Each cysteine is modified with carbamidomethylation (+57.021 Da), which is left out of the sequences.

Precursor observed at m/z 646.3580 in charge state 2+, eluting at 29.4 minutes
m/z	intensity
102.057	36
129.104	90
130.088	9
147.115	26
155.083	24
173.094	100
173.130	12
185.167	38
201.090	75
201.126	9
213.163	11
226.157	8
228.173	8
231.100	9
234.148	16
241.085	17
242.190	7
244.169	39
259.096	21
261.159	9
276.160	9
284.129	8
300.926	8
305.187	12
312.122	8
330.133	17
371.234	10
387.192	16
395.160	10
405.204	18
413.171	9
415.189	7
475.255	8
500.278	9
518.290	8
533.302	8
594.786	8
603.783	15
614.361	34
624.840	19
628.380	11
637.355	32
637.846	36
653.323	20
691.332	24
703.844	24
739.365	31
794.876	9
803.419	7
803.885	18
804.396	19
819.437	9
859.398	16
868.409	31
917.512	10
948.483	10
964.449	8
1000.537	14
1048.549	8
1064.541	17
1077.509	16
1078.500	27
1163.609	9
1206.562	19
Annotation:
y1	147.115
y2	244.169
y5	475.255
y9	917.512
y10	1064.541
y11	1163.609
b2	228.173
b10	1048.549
y1-H2O	129.104
y1-NH3	130.088
y2-H2O	226.157
y10-CH4SO	1000.537
precursor-CH4SO^2+	614.361
precursor-H2O^2+	637.355
precursor-NH3^2+	637.846
immonium E	102.057
Putative IDs:
* KVM[Oxidation]TELVSGSPK [firm, 99%]
Modifications: oxidation on M3; Calculated monoisotopic mass: 1290.6853 Da; Share of listed intensity explained: 31%; Bonds covered: 6 of 11; Protein's organism: Carnobacterium maltaromaticum; Measured neutral mass: 1290.701 Da; Stretches of unproven order: T4-V7, S8-S10
Likely interfering peptide: AEEEATVEEEKGAEEASK (3+, m/z 645.97): b2 201.090, y2 234.148, y3 305.187, b3 330.133, y7 691.332, y11 1206.562

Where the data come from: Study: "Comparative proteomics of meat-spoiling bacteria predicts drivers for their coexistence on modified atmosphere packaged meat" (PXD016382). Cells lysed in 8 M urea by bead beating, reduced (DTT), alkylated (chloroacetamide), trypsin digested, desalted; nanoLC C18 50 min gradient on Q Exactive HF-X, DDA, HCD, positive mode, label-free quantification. Conditions of this sample: material: bacterial cells; medium: meat simulation medium; time: exponential growth phase. The proteins underwent trypsin digestion. Tandem mass spectra were obtained on Q Exactive HF-X by means of HCD fragmentation.